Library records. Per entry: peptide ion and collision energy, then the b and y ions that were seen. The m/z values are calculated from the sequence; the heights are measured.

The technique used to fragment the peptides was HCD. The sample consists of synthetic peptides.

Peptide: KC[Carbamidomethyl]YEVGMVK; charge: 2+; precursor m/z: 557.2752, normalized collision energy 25
  147.113=28% <y(1)+>
  246.181=15% <y(2)+>
  289.133=13% <b(2)+>
  369.168=1% <b(6)++>
  377.222=3% <y(3)+>
  434.243=12% <y(4)+>
  434.688=2% <b(7)++>
  452.196=2% <b(3)+>
  493.228=8% <y(8)++>
  533.312=15% <y(5)+>
  581.239=5% <b(4)+>
  662.354=11% <y(6)+>
  680.307=5% <b(5)+>
  737.329=9% <b(6)+>
  825.417=44% <y(7)+>
  868.369=23% <b(7)+>
  967.438=23% <b(8)+>
  985.448=100% <y(8)+>

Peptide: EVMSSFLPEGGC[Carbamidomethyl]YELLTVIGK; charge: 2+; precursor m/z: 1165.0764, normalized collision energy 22
  204.134=9% <y(2)+>
  229.118=2% <b(2)+>
  317.218=15% <y(3)+>
  360.159=2% <b(3)+>
  416.287=6% <y(4)+>
  447.191=3% <b(4)+>
  517.334=9% <y(5)+>
  534.223=3% <b(5)+>
  630.419=3% <y(6)+>
  681.291=16% <b(6)+>
  743.503=1% <y(7)+>
  768.392=7% <y(14)++>
  794.375=55% <b(7)+>
  824.934=6% <y(15)++>
  872.545=1% <y(8)+>
  898.469=2% <y(16)++>
  941.985=1% <y(17)++>
  985.501=5% <y(18)++>
  1020.471=3% <b(9)+>
  1035.609=1% <y(9)+>
  1051.021=4% <y(19)++>
  1077.492=1% <b(10)+>
  1195.639=1% <y(10)+>
  1252.661=2% <y(11)+>
  1309.682=6% <y(12)+>
  1438.725=2% <y(13)+>
  1535.777=100% <y(14)+>
  1648.861=9% <y(15)+>
  1795.930=3% <y(16)+>

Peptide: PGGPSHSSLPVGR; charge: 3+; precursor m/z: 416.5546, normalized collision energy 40
  155.081=23% <b(2)+>
  175.119=47% <y(1)+>
  212.103=19% <b(3)+>
  214.634=12% <y(4)++>
  232.140=17% <y(2)+>
  267.127=20% <b(6)++>
  271.176=5% <y(5)++>
  309.156=3% <b(4)+>
  310.643=13% <b(7)++>
  331.209=18% <y(3)+>
  354.159=5% <b(8)++>
  396.188=14% <b(5)+>
  426.738=7% <y(8)++>
  428.262=100% <y(4)+>
  518.780=3% <y(10)++>
  533.247=5% <b(6)+>
  541.346=15% <y(5)+>
  547.291=3% <y(11)++>
  575.802=3% <y(12)++>
  628.378=36% <y(6)+>
  715.410=66% <y(7)+>
  852.469=13% <y(8)+>
  939.501=9% <y(9)+>

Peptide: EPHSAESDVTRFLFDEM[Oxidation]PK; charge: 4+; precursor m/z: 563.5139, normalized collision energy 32
  147.113=9% <y(1)+>
  244.166=49% <y(2)+>
  261.619=2% <b(5)++>
  318.139=3% <y(5)++>
  364.162=3% <b(3)+>
  391.201=11% <y(3)+>
  391.673=4% <y(6)++>
  520.244=30% <y(4)+>
  522.231=5% <b(5)+>
  599.800=6% <y(9)++>
  605.278=6% <b(11)++>
  635.271=52% <y(5)+>
  650.324=100% <y(10)++>
  678.813=4% <b(12)++>
  699.858=67% <y(11)++>
  735.355=3% <b(13)++>
  738.305=3% <b(7)+>
  757.371=39% <y(12)++>
  782.339=30% <y(6)+>
  800.887=31% <y(13)++>
  853.332=9% <b(8)+>
  865.409=4% <y(14)++>
  895.423=2% <y(7)+>
  1042.491=2% <y(8)+>

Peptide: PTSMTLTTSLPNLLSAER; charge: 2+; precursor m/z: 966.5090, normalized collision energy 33
  175.119=12% <y(1)+>
  199.108=13% <b(2)+>
  286.140=27% <b(3)+>
  304.162=2% <y(2)+>
  375.199=5% <y(3)+>
  417.180=11% <b(4)+>
  462.231=13% <y(4)+>
  518.228=15% <b(5)+>
  575.315=7% <y(5)+>
  631.312=9% <b(6)+>
  688.399=3% <y(6)+>
  732.360=3% <b(7)+>
  802.442=3% <y(7)+>
  833.407=2% <b(8)+>
  899.495=100% <y(8)+>
  1012.579=24% <y(9)+>
  1099.611=45% <y(10)+>
  1200.658=53% <y(11)+>
  1301.706=85% <y(12)+>
  1414.790=39% <y(13)+>
  1515.838=27% <y(14)+>
  1646.878=6% <y(15)+>
  1733.910=8% <y(16)+>